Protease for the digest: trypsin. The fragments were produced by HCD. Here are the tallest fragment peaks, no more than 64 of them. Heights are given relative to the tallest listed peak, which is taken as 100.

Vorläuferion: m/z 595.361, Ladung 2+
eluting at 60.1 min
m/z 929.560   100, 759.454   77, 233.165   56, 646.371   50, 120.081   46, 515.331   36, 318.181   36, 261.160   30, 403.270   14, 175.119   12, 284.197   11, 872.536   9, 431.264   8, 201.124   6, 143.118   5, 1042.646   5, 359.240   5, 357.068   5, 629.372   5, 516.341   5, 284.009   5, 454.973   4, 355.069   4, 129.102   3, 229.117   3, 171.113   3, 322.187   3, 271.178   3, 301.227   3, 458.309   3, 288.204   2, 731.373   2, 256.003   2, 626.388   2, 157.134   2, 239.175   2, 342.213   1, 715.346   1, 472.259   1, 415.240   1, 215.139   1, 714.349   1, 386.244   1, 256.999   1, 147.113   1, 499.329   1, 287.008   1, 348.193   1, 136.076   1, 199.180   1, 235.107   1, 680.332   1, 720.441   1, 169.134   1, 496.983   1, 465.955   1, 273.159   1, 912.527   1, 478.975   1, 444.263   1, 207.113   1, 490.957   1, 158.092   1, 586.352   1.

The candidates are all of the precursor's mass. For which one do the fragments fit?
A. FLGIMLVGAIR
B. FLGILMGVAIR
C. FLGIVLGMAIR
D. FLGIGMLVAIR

B - FLGILMGVAIR. How many b and y ions match? 11 for A, 13 for B, 10 for C and 11 for D.

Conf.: high
Assigned peaks:
- y1, 175.119
- y2, 288.204
- y3, 359.240
- y4, 458.309
- y5, 515.331
- y6, 646.371
- y7, 759.454
- y8, 872.536
- y9, 929.560
- y10, 1042.646
- b2, 261.160
- b3, 318.181
- b4, 431.264
- y1-17, 158.092
- y2-17, 271.178
- y3-17, 342.213
- y9-17, 912.527
- a2, 233.165
- a4, 403.270
- parent-18(2+), 586.352
- internal LG-28, 143.118
- internal LG, 171.113
- internal LGI, 284.197
- internal GILM, 415.240
- imm. F, 120.081